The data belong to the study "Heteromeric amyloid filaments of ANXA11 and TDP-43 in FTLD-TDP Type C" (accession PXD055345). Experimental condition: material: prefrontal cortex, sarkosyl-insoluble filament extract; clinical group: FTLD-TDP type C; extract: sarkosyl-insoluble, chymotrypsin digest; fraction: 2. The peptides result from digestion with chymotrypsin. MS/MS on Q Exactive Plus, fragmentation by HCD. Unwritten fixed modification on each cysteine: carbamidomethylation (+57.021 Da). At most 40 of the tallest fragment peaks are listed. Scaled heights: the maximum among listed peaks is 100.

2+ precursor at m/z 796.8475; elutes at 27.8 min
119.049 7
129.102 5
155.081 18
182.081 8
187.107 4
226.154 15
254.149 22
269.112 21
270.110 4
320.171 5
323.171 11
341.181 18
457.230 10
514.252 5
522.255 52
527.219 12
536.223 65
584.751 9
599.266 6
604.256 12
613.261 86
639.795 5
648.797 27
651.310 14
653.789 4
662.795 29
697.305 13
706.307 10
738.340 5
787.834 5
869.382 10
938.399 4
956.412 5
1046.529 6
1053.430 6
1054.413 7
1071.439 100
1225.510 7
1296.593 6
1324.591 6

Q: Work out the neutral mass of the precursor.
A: It comes to 1591.680 Da, via (m/z − 1.00728) × 2.

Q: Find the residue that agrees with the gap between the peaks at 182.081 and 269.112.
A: Spacing 87.031 -> serine (S), residue mass 87.032.

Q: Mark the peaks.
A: 182.081 -> y(1) +Y | 269.112 -> y(2) +S | 522.255 -> y(5) +PGV | 320.171 -> b(2) +RY | 457.230 -> b(3) +H | 514.252 -> b(4) +G | 651.310 -> b(5) +H | 738.340 -> b(6) +S | 869.382 -> b(7) +M | 956.412 -> b(8) +S | 1071.439 -> b(9) +D | 536.223 -> b(9)^2 | 584.751 -> b(10)^2 +P | 1225.510 -> b(11) +G | 613.261 -> b(11)^2 | 1324.591 -> b(12) +V | 662.795 -> b(12)^2 | 706.307 -> b(13)^2 +S | 938.399 -> b(8)-18 | 1053.430 -> b(9)-18 | 1054.413 -> b(9)-17 | 527.219 -> b(9)-18^2 | 604.256 -> b(11)-18^2 | 653.789 -> b(12)-18^2 | 697.305 -> b(13)-18^2 | 1296.593 -> a(12) | 787.834 -> prec-18^2 | 155.081 -> internal PG | 187.107 -> internal VS | 254.149 -> internal PGV | 270.110 -> internal DPG | 341.181 -> internal PGVS

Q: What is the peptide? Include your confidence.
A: RYHGHSMSDPGVSY
How sure: 0.99